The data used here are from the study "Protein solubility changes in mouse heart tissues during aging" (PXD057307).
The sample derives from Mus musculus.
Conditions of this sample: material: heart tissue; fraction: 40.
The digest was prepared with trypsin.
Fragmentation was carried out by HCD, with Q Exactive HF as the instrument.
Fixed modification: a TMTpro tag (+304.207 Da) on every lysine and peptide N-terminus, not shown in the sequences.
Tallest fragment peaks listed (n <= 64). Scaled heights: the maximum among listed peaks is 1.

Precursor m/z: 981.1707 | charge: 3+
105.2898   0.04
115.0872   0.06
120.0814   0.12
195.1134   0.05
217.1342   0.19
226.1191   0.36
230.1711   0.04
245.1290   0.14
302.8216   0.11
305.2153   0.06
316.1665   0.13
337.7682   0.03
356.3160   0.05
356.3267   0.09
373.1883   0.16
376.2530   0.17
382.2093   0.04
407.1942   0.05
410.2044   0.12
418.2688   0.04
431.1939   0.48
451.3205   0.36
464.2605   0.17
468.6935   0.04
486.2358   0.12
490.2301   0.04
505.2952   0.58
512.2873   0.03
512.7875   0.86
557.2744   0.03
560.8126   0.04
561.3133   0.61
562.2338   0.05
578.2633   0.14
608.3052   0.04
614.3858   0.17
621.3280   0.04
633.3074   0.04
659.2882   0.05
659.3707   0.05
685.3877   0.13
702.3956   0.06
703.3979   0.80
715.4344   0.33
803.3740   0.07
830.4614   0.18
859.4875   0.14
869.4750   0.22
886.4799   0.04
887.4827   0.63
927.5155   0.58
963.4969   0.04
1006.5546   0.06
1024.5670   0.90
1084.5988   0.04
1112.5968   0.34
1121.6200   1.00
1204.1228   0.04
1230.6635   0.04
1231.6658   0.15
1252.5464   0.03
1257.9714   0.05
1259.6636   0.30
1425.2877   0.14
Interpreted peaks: imm(F) at 120.0814, internal-PP at 195.1134, internal-FP-CO at 217.1342, internal-PQ at 226.1191, internal-FP at 245.1290, intact tag at 305.2153, internal-PFA at 316.1665, internal-PQF at 373.1883, b1 at 376.2530, internal-PPPD at 407.1942, internal-PSPQ at 410.2044, internal-PFAD at 431.1939, y1 at 451.3205, y5++ at 464.2605, b2 at 505.2952, y6++ at 512.7875, internal-PSPQF at 557.2744, y7++ at 561.3133, internal-PFADM at 562.2338, internal-PTPSPQ at 608.3052, y2 at 614.3858, internal-PFADMP at 659.2882, b4-H2O at 685.3877, b4 at 703.3979, y3 at 715.4344, y4 at 830.4614, a6 at 859.4875, b6-H2O at 869.4750, b6 at 887.4827, y5 at 927.5155, y6-H2O at 1006.5546, y6 at 1024.5670, a8 at 1084.5988, b8 at 1112.5968, y7 at 1121.6200, a9 at 1231.6658, b9 at 1259.6636
Call: AEPTPSPQFPFADMPPPDTYK, 0.99
Elemental formula: C124[13C]14H203N25[15N]4O39S
Monoisotopic mass: 2940.4865 Da
Precursor error: +1.3 ppm
Bond coverage: 13 of 20
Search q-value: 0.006
Organism: Mus musculus
Measured neutral mass: 2940.490 Da
Stretches of unproven order: P3-T4, P5-S6, P7-Q8, P10-M14